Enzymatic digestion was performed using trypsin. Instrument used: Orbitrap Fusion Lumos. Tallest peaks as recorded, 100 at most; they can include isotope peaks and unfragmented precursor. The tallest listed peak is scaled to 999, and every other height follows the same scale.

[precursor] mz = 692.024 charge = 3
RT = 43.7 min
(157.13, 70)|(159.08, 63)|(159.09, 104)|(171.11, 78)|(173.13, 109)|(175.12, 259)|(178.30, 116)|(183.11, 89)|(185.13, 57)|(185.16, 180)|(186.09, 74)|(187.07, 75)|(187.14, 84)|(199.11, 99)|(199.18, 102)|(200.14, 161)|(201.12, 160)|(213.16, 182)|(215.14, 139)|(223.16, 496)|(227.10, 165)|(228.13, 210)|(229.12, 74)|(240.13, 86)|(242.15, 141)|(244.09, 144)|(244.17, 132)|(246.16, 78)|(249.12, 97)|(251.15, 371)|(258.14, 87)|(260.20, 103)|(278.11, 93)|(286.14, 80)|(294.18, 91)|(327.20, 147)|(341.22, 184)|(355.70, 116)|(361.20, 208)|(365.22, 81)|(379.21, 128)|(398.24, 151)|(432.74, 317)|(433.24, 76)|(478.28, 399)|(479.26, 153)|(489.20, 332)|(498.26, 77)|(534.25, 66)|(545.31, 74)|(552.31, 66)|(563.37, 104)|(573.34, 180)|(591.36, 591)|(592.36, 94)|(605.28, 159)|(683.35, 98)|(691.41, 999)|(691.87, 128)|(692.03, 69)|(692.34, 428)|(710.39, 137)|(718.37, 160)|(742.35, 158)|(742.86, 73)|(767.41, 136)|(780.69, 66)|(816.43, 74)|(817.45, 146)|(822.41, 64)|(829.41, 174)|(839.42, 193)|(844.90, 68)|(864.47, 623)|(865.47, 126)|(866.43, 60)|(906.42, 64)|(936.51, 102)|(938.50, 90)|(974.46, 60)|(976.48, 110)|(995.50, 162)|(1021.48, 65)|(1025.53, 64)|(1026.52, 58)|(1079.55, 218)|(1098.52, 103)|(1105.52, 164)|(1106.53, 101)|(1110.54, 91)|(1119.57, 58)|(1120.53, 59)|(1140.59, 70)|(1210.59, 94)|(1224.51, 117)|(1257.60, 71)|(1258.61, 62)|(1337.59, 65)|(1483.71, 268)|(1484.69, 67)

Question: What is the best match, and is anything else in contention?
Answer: HIQVIPEFDMPGHGNAAIK - 99%

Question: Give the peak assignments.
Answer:
* 864.47 = y9
* 591.36 = b5
* 223.16 = a2
* 478.28 = b4
* 251.15 = b2
* 489.20 = int(PEFD)
* 432.74 = y9²⁺
* 1483.71 = y14
* 1079.55 = b9
* 228.13 = int(QV)
* 361.20 = b3-H2O
* 839.42 = y16-H2O²⁺
* 341.22 = int(IQV)
* 213.16 = int(VI)
* 573.34 = y6
* 185.16 = int(VI-CO)
* 227.10 = int(PE)
* 995.50 = y10
* 200.14 = int(QV-CO)
* 742.35 = y14²⁺
* 817.45 = b7
* 242.15 = int(IQ)
* 710.39 = y7
* 767.41 = y8
* 379.21 = b3
* 865.47 = y9 isotope
* 355.70 = y7²⁺
* 563.37 = a5
* 260.20 = y2
* 199.11 = int(PE-CO)
* 1210.59 = b10
* 1110.54 = y11
* 498.26 = y10²⁺
* 433.24 = y9²⁺ isotope
* 186.09 = int(NA)
* 742.86 = y14²⁺ isotope
* 1257.60 = y12
* 157.13 = int(AI-CO)
* 692.03 = p³⁺
* 1484.69 = b13-NH3
* 534.25 = int(PGHGNA)
* 1258.61 = y12 isotope
* 185.13 = int(AI)

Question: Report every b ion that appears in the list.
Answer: b2, b3, b4, b5, b7, b9 and b10.

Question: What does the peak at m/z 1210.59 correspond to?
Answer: m/z 1210.59 represents b10, namely the first 10 residues (HIQVIPEFDM), charge 1+.

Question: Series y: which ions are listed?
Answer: y2, y6, y7, y8, y9, y10, y11, y12 and y14.